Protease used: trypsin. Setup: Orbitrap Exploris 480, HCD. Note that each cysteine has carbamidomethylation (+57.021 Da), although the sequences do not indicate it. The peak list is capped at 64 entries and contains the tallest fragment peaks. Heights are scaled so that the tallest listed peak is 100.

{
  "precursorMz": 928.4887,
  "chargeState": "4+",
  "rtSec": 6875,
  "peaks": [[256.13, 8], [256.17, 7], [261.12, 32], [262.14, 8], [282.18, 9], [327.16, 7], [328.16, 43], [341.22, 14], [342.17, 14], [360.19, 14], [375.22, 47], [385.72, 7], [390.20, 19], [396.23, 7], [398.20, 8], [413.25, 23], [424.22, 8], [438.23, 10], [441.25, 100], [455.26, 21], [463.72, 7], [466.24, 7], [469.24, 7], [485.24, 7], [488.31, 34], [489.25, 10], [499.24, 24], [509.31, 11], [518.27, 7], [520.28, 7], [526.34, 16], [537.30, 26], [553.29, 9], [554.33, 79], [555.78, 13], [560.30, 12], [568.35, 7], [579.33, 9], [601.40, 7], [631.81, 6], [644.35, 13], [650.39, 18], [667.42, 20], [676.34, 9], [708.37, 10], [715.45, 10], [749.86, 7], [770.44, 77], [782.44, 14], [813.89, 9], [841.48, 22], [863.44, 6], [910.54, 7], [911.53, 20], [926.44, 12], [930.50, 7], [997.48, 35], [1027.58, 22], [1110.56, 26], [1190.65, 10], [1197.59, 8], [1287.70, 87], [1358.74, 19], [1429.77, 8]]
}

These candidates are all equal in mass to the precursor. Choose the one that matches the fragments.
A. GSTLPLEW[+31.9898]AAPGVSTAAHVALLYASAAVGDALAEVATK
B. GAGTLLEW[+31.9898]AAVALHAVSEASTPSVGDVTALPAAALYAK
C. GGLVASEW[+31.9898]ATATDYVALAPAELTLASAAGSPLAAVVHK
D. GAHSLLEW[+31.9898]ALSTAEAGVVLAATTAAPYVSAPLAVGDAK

Option D: GAHSLLEW[+31.9898]ALSTAEAGVVLAATTAAPYVSAPLAVGDAK. Totals of matched b and y ions: 1 for A, 0 for B, 0 for C and 22 for D.

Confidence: 0.90
Annotated peaks: [(256.13, "int. SAP"), (256.17, "int. GVV"), (261.12, "int. PY"), (282.18, "int. APL"), (341.22, "int. LAVG"), (360.19, "int. PYV"), (385.72, "y(8)++"), (390.20, "y(4)"), (463.72, "b(8)++"), (499.24, "b(9)++"), (518.27, "int. PYVSA"), (555.78, "b(10)++"), (560.30, "y(6)"), (579.33, "b(6)"), (644.35, "y(13)++"), (676.34, "b(13)-H2O++"), (708.37, "b(7)"), (749.86, "b(14)++"), (770.44, "y(8)"), (813.89, "b(16)++"), (841.48, "y(9)"), (926.44, "b(8)"), (997.48, "b(9)"), (1027.58, "y(11)"), (1110.56, "b(10)"), (1190.65, "y(12)"), (1197.59, "b(11)"), (1287.70, "y(13)"), (1358.74, "y(14)"), (1429.77, "y(15)")]